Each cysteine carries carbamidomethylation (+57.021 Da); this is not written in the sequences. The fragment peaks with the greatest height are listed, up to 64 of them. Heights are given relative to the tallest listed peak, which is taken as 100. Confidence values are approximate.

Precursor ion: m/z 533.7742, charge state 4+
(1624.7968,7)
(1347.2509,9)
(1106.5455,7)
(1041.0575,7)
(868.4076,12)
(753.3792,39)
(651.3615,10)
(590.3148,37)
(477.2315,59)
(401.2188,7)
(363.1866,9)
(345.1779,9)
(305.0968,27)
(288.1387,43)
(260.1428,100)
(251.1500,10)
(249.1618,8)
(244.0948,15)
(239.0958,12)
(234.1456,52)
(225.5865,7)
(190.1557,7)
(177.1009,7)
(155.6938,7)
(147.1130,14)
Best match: [Carbamyl]-MILHLKDEQLDYLNESK (confidence 90%)
PTMs: carbamylation on the N-terminus
Chemical formula: C93H150N24O31S
Theoretical neutral mass: 2131.0620 Da
Matched intensity: 80%
Source protein: Histidine kinase/HSP90-like ATPase domain-containing protein (SMACR_04445, A0A8S8ZWW4)
Position in protein: 174-190
Protein's organism: Sordaria macrospora
Observed mass: 2131.068 Da
Ions assigned: 147.1130: y1; 234.1456: y2; 244.0948: internal NE; 251.1500: internal LH; 260.1428: a2; 288.1387: b2; 345.1779: y3-18; 363.1866: y3; 401.2188: b3; 477.2315: y4; 590.3148: y5; 651.3615: b5; 753.3792: y6; 868.4076: y7

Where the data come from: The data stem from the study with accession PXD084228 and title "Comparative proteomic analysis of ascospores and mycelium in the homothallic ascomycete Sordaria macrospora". The sample was sourced from Sordaria macrospora. The study compares the proteomes of wild-type Sordaria macrospora sexual spores (ascospores) and vegetative mycelium to understand spore stress resistance. Three biological replicates per stage were analysed by label-free quantitative LC-MS after gel fractionation of each sample. Sample conditions: genotype: wild type; medium: SWG medium. Cleaved with trypsin. The peptide ions were fragmented by HCD; the mass spectrometer was Q Exactive HF.